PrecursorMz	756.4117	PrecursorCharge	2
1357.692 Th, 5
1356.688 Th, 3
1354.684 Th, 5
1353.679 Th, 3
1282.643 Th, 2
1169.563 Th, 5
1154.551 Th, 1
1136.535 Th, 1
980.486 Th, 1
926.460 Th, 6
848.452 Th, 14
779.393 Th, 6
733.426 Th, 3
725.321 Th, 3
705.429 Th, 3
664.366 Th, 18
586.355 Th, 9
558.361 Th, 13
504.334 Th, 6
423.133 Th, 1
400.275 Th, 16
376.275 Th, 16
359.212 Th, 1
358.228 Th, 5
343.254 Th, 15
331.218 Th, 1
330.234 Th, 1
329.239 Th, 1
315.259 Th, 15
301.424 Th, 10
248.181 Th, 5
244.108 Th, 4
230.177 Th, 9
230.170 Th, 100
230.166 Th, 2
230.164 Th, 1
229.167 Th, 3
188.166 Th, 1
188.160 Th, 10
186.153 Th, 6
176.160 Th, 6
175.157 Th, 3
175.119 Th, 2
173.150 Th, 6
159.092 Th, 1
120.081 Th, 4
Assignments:
mz,ion
376.275,y1 +K[TMT6plex]
504.334,y2 +Q
664.366,y3 +C[Carbamidomethyl]
779.393,y4 +D
926.460,y5 +F
1169.563,y7 +GW
343.254,b1 +[TMT6plex]-L
400.275,b2 +G
586.355,b3 +W
733.426,b4 +F
848.452,b5 +D
1136.535,b7 +C[Carbamidomethyl]Q
315.259,a1
558.361,a3
705.429,a4
244.108,int. GW
423.133,int. FDC[Carbamidomethyl]
120.081,imm(F)
159.092,imm(W)
230.170,whole tag
Best candidate: [TMT6plex]-LGWFDC[Carbamidomethyl]QK[TMT6plex]
Confidence: 99%
Modifications: a TMT 6/10/11-plex tag on the N-terminus, carbamidomethylation on C6 and a TMT 6/10/11-plex tag on K8
Formula: C64[13C]8H108N14[15N]2O17S
Intensity explained: 73%
Bond coverage: 7 of 7
Source protein: Exportin-7 (Xpo7, Q9EPK7)
Residues: 118-125
Neutral mass: 1510.809 Da
Residues the ladder does not order: none

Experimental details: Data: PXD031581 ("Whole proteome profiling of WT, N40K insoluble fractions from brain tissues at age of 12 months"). Species: Mus musculus. Hippocampus extracted with RIPA; insoluble pellet in 8 M urea/2% SDS, in-gel digestion, TMT labeling, basic pH RP-HPLC into 80 fractions, 2.5 h C18 nanoLC gradient, Q Exactive HF data-dependent MS/MS. Conditions of this sample: run type: fraction series; material: hippocampus; time: 12 months of age; extract: RIPA-insoluble fraction (8 M urea, 2% SDS); tmt mix: wild type and N40K transgenic; fraction: 33. Digestion enzyme: trypsin. Tandem mass spectra were obtained on Q Exactive HF by means of HCD fragmentation.